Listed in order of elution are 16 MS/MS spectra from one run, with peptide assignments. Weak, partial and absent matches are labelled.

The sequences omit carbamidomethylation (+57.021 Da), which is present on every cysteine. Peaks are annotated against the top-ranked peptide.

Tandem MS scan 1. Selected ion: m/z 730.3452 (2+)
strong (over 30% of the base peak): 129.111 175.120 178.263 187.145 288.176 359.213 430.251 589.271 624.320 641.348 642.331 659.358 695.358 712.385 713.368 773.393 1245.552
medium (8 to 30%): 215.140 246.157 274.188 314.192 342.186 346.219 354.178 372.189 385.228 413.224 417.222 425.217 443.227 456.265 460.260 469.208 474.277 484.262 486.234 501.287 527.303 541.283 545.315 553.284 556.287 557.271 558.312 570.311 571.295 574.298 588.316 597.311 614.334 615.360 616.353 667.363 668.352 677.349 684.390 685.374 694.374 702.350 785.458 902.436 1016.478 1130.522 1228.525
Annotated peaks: 175.120 is y1 +R; 417.222 is y3 +QN; 589.271 is y5 +GD; 702.350 is y6 +L; 773.393 is y7 +A; 902.436 is y8 +E; 1016.478 is y9 +N; 1130.522 is y10 +N; 1245.552 is y11 +D; 215.140 is b2 +TL; 1228.525 is y11-NH3; 187.145 is a2
First choice: TLDNNEALGDQNR
Estimated confidence: 99%
Elemental formula: C57H94N20O25
Cleavages seen: 9 of 12
Residues the ladder does not order: T1-L2, G9-D10, Q11-N12

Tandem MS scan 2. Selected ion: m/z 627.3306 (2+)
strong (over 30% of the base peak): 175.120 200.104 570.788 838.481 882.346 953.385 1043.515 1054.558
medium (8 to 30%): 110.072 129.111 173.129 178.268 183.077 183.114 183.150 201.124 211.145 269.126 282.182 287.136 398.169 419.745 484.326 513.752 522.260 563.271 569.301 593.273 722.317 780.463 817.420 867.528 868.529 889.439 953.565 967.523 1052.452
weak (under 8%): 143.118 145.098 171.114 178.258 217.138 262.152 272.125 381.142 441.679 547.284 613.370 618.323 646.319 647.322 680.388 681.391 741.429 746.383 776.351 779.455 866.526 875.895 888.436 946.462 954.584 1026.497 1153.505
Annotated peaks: 175.120 is y1 +R; 484.326 is y4 +PVL; 613.370 is y5 +Q(+0.98); 741.429 is y6 +Q; 838.481 is y7 +P; 419.745 is y7²⁺; 967.523 is y8 +E; 1054.558 is y9 +S; 200.104 is b2 +AQ; 287.136 is b3 +S; 183.077 is b2-NH3; 269.126 is b3-H2O; 398.169 is b4-H2O; 618.323 is parent-H2O²⁺
First choice: AQSEPQQ(+0.98)PVLR
Estimated confidence: 95%
Elemental formula: C53H88N16O19
Cleavages seen: 7 of 10
Residues the ladder does not order: A1-Q2, P8-L10

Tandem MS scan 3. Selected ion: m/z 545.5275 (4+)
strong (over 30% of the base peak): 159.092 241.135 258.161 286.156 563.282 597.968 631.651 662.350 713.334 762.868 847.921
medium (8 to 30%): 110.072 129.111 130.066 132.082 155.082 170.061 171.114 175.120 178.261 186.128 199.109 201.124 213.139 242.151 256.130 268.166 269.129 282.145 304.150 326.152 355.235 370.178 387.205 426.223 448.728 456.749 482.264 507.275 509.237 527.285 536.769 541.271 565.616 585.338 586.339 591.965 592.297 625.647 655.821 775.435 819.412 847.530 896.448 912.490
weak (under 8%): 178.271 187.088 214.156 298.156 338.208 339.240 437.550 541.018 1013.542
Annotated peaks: 175.120 is y1 +R; 426.223 is y4 +GGH; 563.282 is y5 +H; 282.145 is y5²⁺; 662.350 is y6 +V; 775.435 is y7 +I; 912.490 is y8 +H; 456.749 is y8²⁺; 1013.542 is y9 +T; 507.275 is y9²⁺; 655.821 is y11²⁺ +CH; 437.550 is y11³⁺; 713.334 is y12²⁺ +D; 762.868 is y13²⁺ +V; 819.412 is y14²⁺ +L; 847.921 is y15²⁺ +G; 565.616 is y15³⁺; 896.448 is y16²⁺ +P; 597.968 is y16³⁺; 448.728 is y16⁴⁺; 631.651 is y17³⁺ +T; 286.156 is b2 +WV; 387.205 is b3 +T; 258.161 is a2; 541.018 is parent-NH3⁴⁺; 155.082 is int PG; 171.114 is int GL; 199.109 is int TP; 201.124 is int VT; 256.130 is int TPG; 268.166 is int PGL; 482.264 is int PGLVD; 110.072 is imm. H; 159.092 is imm. W; 541.271 is parent-NH3⁴⁺ 13C
First choice: WVTPGLVDCHTHIVHGGHR selected as M+1
Estimated confidence: 99%
Elemental formula: C96H144N32O25S
Cleavages seen: 14 of 18
Residues the ladder does not order: W1-V2, C9-H10, G16-H18

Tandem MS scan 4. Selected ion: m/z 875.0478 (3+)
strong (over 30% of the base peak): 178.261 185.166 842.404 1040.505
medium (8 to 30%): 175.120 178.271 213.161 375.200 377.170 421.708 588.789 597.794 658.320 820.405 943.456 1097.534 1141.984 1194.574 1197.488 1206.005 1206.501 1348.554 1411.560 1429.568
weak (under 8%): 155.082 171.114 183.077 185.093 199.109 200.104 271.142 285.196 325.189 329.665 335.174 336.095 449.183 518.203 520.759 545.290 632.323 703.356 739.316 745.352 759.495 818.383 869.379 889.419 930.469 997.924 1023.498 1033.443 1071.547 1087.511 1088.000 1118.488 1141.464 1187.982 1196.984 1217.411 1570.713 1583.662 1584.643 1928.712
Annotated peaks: 175.120 is y1 +R; 375.200 is y3 +AE; 658.320 is y6 +PAD; 329.665 is y6²⁺; 745.352 is y7 +S; 842.404 is y8 +P; 421.708 is y8²⁺; 943.456 is y9 +T; 1040.505 is y10 +P; 520.759 is y10²⁺; 1097.534 is y11 +G; 1194.574 is y12 +P; 597.794 is y12²⁺; 1570.713 is y15 +CTN(+0.98); 997.924 is y19²⁺; 1033.443 is y20²⁺ +A; 1141.464 is y22²⁺ +SE; 1206.005 is y23²⁺ +E; 213.161 is b2 +VI; 1429.568 is b13; 1583.662 is b15 +PG; 1023.498 is y10-NH3; 588.789 is y12-H2O²⁺; 1196.984 is y23-H2O²⁺; 1197.488 is y23-NH3²⁺; 1411.560 is b13-H2O; 185.166 is a2; 869.379 is parent-NH3³⁺; 155.082 is int PG; 171.114 is int PT-CO; 185.093 is int PS; 199.109 is int PT; 1206.501 is y23²⁺ 13C
First choice: VIESEAGDDHCTN(+0.98)PGPTPSPADAER
Estimated confidence: 95%
Elemental formula: C106H163N31O45S
Cleavages seen: 14 of 24
Residues the ladder does not order: V1-I2, S4-E5, G7-H10, C11-N13, P20-D22, A23-E24

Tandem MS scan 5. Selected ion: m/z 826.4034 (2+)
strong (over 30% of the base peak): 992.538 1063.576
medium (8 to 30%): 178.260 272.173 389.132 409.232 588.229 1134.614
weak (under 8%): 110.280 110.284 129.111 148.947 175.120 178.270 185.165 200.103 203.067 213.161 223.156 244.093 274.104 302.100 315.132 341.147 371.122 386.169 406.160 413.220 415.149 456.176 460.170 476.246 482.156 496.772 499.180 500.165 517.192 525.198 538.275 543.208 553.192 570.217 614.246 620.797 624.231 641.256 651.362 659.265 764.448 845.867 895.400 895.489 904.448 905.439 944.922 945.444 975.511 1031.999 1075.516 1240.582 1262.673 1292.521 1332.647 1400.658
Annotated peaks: 175.120 is y1 +R; 272.173 is y2 +P; 409.232 is y3 +H; 538.275 is y4 +E; 651.362 is y5 +I; 764.448 is y6 +L; 895.489 is y7 +M; 992.538 is y8 +P; 496.772 is y8²⁺; 1063.576 is y9 +A; 1134.614 is y10 +A; 1262.673 is y11 +Q; 203.067 is b2 +SD; 274.104 is b3 +A; 389.132 is b4 +D; 517.192 is b5 +Q; 588.229 is b6 +A; 659.265 is b7 +A; 975.511 is y8-NH3; 371.122 is b4-H2O; 499.180 is b5-H2O; 500.165 is b5-NH3; 570.217 is b6-H2O; 641.256 is b7-H2O; 200.103 is int QA; 244.093 is int DQ; 302.100 is int DAD; 315.132 is int ADQ; 386.169 is int ADQA
First choice: SDADQAAPMLIEHPR selected as M+1
Estimated confidence: 99%
Elemental formula: C69H111N21O24S
Cleavages seen: 13 of 14
Residues the ladder does not order: S1-D2

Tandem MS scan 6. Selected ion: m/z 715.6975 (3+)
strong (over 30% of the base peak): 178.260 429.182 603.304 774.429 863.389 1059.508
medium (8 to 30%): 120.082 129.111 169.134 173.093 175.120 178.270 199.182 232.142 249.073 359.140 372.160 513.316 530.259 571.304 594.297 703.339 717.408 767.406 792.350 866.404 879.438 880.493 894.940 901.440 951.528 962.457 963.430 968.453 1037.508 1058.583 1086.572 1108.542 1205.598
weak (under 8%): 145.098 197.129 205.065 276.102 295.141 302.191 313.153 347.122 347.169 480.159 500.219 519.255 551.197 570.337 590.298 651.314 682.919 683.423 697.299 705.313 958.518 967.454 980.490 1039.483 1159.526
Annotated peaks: 175.120 is y1 +R; 232.142 is y2 +G; 519.255 is y5 +SEA; 590.298 is y6 +A; 705.313 is y7 +N(+0.98); 792.350 is y8 +S; 863.389 is y9 +A; 962.457 is y10 +V; 1059.508 is y11 +P; 530.259 is y11²⁺; 513.316 is b5; 570.337 is b6 +G; 717.408 is b7 +F; 774.429 is b8 +G; 958.518 is b10 +PS; 1086.572 is b11 +Q; 1058.583 is a11; 295.141 is int PSQ-H2O; 313.153 is int PSQ; 120.082 is imm. F
First choice: RVSAVGFGPSQPVASN(+0.98)ASEAGR
Estimated confidence: 98%
Elemental formula: C90H145N29O32
Cleavages seen: 14 of 21
Residues the ladder does not order: R1-V5, P9-S10, S18-A20

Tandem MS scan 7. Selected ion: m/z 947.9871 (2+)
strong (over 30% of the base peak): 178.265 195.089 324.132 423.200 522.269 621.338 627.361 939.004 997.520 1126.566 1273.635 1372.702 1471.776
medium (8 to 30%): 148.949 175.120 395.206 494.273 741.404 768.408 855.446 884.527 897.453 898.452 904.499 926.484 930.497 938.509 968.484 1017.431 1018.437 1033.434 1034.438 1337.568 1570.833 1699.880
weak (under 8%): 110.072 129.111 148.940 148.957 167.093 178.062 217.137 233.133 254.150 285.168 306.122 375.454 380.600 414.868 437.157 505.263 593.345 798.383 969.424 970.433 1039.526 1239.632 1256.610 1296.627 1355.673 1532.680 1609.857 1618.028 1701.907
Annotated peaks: 175.120 is y1 +R; 627.361 is y6; 741.404 is y7 +N; 855.446 is y8 +N; 926.484 is y9 +A; 997.520 is y10 +A; 1126.566 is y11 +E; 1273.635 is y12 +F; 1372.702 is y13 +V; 1471.776 is y14 +V; 1570.833 is y15 +V; 1699.880 is y16 +E; 195.089 is b2 +GH; 324.132 is b3 +E; 423.200 is b4 +V; 522.269 is b5 +V; 621.338 is b6 +V; 768.408 is b7 +F; 897.453 is b8 +E; 968.484 is b9 +A; 1039.526 is b10 +A; 1256.610 is y12-NH3; 1355.673 is y13-NH3; 306.122 is b3-H2O; 167.093 is a2; 395.206 is a4; 494.273 is a5; 593.345 is a6; 110.072 is imm. H; 898.452 is b8 13C
First choice: GHEVVVFEAANNPGGQIR selected as M+1
Estimated confidence: 99%
Elemental formula: C82H128N26O26
Cleavages seen: 12 of 17
Residues the ladder does not order: G1-H2, P13-I17

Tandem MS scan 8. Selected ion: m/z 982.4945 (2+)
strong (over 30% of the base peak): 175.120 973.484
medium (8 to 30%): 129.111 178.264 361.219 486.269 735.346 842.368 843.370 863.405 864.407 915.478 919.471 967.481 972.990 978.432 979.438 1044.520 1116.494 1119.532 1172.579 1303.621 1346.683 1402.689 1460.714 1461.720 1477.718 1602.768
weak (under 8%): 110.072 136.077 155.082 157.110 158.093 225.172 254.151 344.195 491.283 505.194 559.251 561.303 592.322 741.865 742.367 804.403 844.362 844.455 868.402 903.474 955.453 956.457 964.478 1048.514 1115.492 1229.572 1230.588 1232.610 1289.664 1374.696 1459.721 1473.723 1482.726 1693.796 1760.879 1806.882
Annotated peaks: 175.120 is y1 +R; 361.219 is y3 +SV; 561.303 is y5 +AE; 919.471 is y8 +QMV; 1048.514 is y9 +E; 1289.664 is y12 +GLA; 1346.683 is y13 +G; 1477.718 is y14 +M; 1693.796 is y16 +SE; 1806.882 is y17 +I; 486.269 is b4; 915.478 is b9; 1044.520 is b10 +E; 1172.579 is b11 +Q; 1303.621 is b12 +M; 1402.689 is b13 +V; 1473.723 is b14 +A; 1602.768 is b15 +E; 157.110 is y1-H2O; 158.093 is y1-NH3; 344.195 is y3-NH3; 1459.721 is y14-H2O; 1374.696 is a13; 972.990 is parent-H2O²⁺; 973.484 is parent-NH3²⁺; 1460.714 is y14-H2O 13C; 1461.720 is y14-H2O 13C2
First choice: RISEMGGLAEQMVAESVR selected as M+1
Estimated confidence: 99%
Elemental formula: C80H139N25O28S2
Cleavages seen: 13 of 17
Residues the ladder does not order: S3-E4, G7-A9, S16-V17

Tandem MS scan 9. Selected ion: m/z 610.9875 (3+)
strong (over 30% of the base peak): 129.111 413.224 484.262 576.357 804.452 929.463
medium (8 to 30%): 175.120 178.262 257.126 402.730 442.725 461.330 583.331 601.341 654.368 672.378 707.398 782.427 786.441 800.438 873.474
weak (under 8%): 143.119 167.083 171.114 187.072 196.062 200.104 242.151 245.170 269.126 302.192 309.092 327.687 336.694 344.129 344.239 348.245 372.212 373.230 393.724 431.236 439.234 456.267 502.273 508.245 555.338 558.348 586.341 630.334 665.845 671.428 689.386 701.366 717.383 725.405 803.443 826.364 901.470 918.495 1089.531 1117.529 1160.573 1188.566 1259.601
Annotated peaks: 175.120 is y1 +R; 901.470 is y7; 1089.531 is y9 +GM; 1160.573 is y10 +A; 665.845 is y12²⁺ +VA; 786.441 is y14²⁺ +KL; 187.072 is b2 +EG; 442.725 is y7-NH3²⁺; 508.245 is y8-NH3²⁺
First choice: EGAKLVAAGMNPMDLRR selected as M+2
Estimated confidence: 35%

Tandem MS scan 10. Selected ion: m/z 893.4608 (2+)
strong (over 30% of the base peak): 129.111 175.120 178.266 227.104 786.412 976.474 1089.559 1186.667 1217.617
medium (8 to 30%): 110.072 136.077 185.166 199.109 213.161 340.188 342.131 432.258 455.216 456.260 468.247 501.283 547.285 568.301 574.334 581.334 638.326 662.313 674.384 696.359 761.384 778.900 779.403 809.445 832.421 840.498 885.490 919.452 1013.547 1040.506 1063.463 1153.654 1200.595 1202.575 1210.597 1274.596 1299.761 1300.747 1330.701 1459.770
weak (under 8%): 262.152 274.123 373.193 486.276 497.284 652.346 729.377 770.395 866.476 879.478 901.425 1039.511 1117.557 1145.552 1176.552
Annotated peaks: 175.120 is y1 +R; 262.152 is y2 +S; 432.258 is y4 +GI; 547.285 is y5 +D; 662.313 is y6 +D; 761.384 is y7 +V; 832.421 is y8 +A; 919.452 is y9 +S; 976.474 is y10 +G; 1089.559 is y11 +L; 1217.617 is y12 +Q; 1330.701 is y13 +L; 778.900 is y15²⁺ +PE; 455.216 is b4; 568.301 is b5 +L; 696.359 is b6 +Q; 809.445 is b7 +L; 1200.595 is y12-NH3; 770.395 is y15-NH3²⁺; 199.109 is int PE-CO; 227.104 is int PE; 340.188 is int PEL; 342.131 is int DPE; 468.247 is int PELQ; 581.334 is int PELQL; 779.403 is y15²⁺ 13C
First choice: LDPELQLGSAVDDGISR selected as M+1
Estimated confidence: 99%
Elemental formula: C75H125N21O29
Cleavages seen: 13 of 16
Residues the ladder does not order: L1-D2, P3-E4, G14-I15

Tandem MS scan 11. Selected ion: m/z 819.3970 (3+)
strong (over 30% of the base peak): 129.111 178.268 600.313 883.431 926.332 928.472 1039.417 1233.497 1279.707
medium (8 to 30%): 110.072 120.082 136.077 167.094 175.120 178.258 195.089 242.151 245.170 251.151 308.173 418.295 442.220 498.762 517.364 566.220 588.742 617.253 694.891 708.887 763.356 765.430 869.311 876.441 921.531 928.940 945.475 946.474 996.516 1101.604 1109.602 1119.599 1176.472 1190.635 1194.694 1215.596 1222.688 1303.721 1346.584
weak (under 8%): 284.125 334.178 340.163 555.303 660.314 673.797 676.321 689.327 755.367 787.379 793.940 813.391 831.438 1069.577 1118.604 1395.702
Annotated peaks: 175.120 is y1 +R; 566.220 is y4 +CCA; 869.311 is y7 +GMD; 926.332 is y8 +G; 1039.417 is y9 +I; 1176.472 is y10 +H; 588.742 is y10²⁺; 1233.497 is y11 +G; 617.253 is y11²⁺; 1346.584 is y12 +I; 673.797 is y12²⁺; 600.313 is b5; 883.431 is b8 +PAD; 442.220 is b8²⁺; 996.516 is b9 +L; 498.762 is b9²⁺; 1109.602 is b10 +L; 555.303 is b10²⁺; 1222.688 is b11 +I; 1279.707 is b12 +G; 708.887 is b13²⁺ +H; 765.430 is b14²⁺ +I; 793.940 is b15²⁺ +G; 1194.694 is a11; 813.391 is parent-NH3³⁺; 167.094 is int GH-CO; 195.089 is int GH; 251.151 is int HI; 284.125 is int DPA; 308.173 is int IGH; 110.072 is imm. H
First choice: RQSLDPADLLIGHIGGMDCCAR selected as M+1
Estimated confidence: 99%
Elemental formula: C100H167N33O33S3
Cleavages seen: 11 of 21
Residues the ladder does not order: R1-D5, P6-D8, G16-D18, C19-A21

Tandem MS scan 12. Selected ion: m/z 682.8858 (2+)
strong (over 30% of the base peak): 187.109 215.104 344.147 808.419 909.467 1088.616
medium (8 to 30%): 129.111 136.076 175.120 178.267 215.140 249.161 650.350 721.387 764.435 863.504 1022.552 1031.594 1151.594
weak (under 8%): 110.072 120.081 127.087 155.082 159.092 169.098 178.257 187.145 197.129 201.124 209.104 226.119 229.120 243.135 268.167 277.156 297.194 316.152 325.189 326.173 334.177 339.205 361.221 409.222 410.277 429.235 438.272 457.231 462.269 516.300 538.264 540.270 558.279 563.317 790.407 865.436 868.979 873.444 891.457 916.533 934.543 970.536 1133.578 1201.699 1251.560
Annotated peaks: 175.120 is y1 +R; 409.222 is y3 +AY; 538.264 is y4 +Q(+0.98); 764.435 is y6 +LL; 863.504 is y7 +V; 934.543 is y8 +A; 1031.594 is y9 +P; 516.300 is y9²⁺; 1088.616 is y10 +G; 1201.699 is y11 +L; 277.156 is b2 +YL; 334.177 is b3 +G; 249.161 is a2; 226.119 is int GPA; 268.167 is int LGP; 325.189 is int GPAV; 339.205 is int LGPA; 136.076 is imm. Y
First choice: YLGPAVLLQ(+0.98)AYR
Estimated confidence: 99%
Elemental formula: C65H101N15O17
Cleavages seen: 9 of 11
Residues the ladder does not order: A10-Y11

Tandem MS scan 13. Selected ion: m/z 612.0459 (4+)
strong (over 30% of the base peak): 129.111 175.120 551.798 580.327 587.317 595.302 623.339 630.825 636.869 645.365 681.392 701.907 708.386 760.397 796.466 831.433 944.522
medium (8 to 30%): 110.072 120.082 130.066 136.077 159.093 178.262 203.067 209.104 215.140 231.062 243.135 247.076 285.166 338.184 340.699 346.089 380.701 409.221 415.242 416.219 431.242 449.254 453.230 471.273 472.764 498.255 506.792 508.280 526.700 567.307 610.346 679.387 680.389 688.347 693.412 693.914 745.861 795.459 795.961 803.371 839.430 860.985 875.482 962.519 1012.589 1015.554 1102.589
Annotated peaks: 175.120 is y1 +R; 453.230 is y3 +MF; 623.339 is y5 +AV; 760.397 is y6 +H; 380.701 is y6²⁺; 831.433 is y7 +A; 416.219 is y7²⁺; 944.522 is y8 +I; 472.764 is y8²⁺; 1015.554 is y9 +A; 508.280 is y9²⁺; 1102.589 is y10 +S; 551.798 is y10²⁺; 587.317 is y11²⁺ +A; 688.347 is y13²⁺ +DS; 745.861 is y14²⁺ +D; 803.371 is y15²⁺ +D; 338.184 is b3 +LSH; 409.221 is b4 +A; 595.302 is b5 +W; 708.386 is b6 +L; 839.430 is b7 +M; 567.307 is a5; 680.389 is a6; 203.067 is int DS; 209.104 is int HA; 231.062 is int DD; 247.076 is int MD; 346.089 is int DDD; 110.072 is imm. H; 120.082 is imm. F; 159.093 is imm. W; 681.392 is a6 13C
First choice: LSHAWLMDDDSASAIAHAVMFR selected as M+1
Estimated confidence: 99%
Elemental formula: C107H162N30O32S2
Cleavages seen: 16 of 21
Residues the ladder does not order: L1-H3, D10-S11, A18-V19, M20-F21

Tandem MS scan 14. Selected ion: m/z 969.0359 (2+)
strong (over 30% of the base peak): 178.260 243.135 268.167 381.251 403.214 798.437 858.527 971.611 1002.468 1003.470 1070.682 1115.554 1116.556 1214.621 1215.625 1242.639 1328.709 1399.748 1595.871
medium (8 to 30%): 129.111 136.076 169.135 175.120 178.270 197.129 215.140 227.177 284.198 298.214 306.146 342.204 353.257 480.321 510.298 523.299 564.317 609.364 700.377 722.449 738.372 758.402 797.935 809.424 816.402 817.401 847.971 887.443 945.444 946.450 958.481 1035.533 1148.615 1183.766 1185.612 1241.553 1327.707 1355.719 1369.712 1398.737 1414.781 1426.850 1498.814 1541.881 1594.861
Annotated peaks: 175.120 is y1 +R; 564.317 is y4 +EFI; 816.402 is y6 +HD; 945.444 is y7 +E; 1002.468 is y8 +G; 1115.554 is y9 +L; 1214.621 is y10 +V; 1327.707 is y11 +I; 1398.737 is y12 +A; 1594.861 is y14 +PV; 797.935 is y14²⁺; 243.135 is b2 +IE; 342.204 is b3 +V; 609.364 is b6 +PVA; 722.449 is b7 +I; 215.140 is a2; 268.167 is int PVA; 284.198 is int VAI; 381.251 is int PVAI; 480.321 is int PVAIV; 798.437 is y14²⁺ 13C; 817.401 is y6 13C; 946.450 is y7 13C; 1003.470 is y8 13C; 1116.556 is y9 13C; 1215.625 is y10 13C; 1328.709 is y11 13C; 1399.748 is y12 13C; 1595.871 is y14 13C
First choice: IEVPVAIVLGEHDEFIR selected as M+1
Estimated confidence: 99%
Elemental formula: C89H142N22O26
Cleavages seen: 11 of 16
Residues the ladder does not order: I1-E2, P4-V5, H12-D13, E14-I16

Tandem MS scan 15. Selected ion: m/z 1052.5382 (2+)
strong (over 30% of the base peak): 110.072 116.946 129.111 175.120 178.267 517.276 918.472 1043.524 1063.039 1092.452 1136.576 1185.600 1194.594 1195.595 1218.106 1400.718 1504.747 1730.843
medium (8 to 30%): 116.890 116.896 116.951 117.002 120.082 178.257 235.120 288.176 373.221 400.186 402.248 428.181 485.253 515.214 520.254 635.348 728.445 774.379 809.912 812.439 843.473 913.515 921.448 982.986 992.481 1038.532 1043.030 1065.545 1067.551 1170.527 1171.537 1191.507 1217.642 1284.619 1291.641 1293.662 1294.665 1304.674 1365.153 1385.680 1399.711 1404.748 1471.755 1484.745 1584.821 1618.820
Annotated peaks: 175.120 is y1 +R; 485.253 is y3 +FY; 812.439 is y6 +VVE; 1038.532 is y8 +PE; 1185.600 is y9 +F; 1385.680 is y11 +AE; 1484.745 is y12 +V; 520.254 is b4; 918.472 is b8; 1065.545 is b9 +F; 1291.641 is b11 +PE; 1618.820 is b14 +VVE; 809.912 is b14²⁺; 1471.755 is b13-H2O; 1043.030 is parent-H2O²⁺; 1043.524 is parent-NH3²⁺; 120.082 is imm. F
First choice: RFSEVVAEFPEVVEFYR selected as M+1
Estimated confidence: 99%
Elemental formula: C99H143N23O28
Cleavages seen: 8 of 16
Residues the ladder does not order: R1-E4, A7-E8, P10-E11, V12-E14, F15-Y16

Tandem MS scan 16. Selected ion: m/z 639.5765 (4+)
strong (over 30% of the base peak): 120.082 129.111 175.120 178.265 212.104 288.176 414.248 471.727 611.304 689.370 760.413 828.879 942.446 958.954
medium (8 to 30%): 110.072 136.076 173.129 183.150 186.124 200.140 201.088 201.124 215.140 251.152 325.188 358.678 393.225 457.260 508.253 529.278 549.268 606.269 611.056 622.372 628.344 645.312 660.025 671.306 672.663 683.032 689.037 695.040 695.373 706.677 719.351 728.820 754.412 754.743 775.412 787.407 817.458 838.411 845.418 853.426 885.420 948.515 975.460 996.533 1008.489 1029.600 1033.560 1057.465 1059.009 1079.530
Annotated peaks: 175.120 is y1 +R; 393.225 is y3 +AF; 508.253 is y4 +D; 645.312 is y5 +H; 358.678 is y6²⁺ +A; 942.446 is y8 +PE; 471.727 is y8²⁺; 1057.465 is y9 +D; 671.306 is y11²⁺ +HF; 728.820 is y12²⁺ +D; 828.879 is y14²⁺ +SL; 885.420 is y15²⁺ +I; 958.954 is y16²⁺ +F; 1008.489 is y17²⁺ +V; 672.663 is y17³⁺; 1059.009 is y18²⁺ +T; 611.056 is y21⁴⁺ +PNL; 325.188 is b3 +LPN; 183.150 is a2; 110.072 is imm. H; 120.082 is imm. F; 611.304 is y21⁴⁺ 13C
First choice: LPNLTVFISLDHFDPEAHDAFR selected as M+1
Estimated confidence: 99%
Elemental formula: C118H172N30O34
Cleavages seen: 16 of 21
Residues the ladder does not order: P2-N3, S9-L10, H12-F13, P15-E16, A20-F21

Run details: Source organism: Rhizobium etli CFN 42. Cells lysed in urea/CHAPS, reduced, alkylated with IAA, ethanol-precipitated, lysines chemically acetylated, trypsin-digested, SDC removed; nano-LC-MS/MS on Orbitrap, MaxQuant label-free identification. Experimental condition: strain: CFN42; material: bacteroids from root nodules; setting: symbiosis with Phaseolus vulgaris; time: 18 days post-inoculation. Protein digestion was performed with trypsin. Fragmentation was carried out by HCD, with LTQ as the instrument.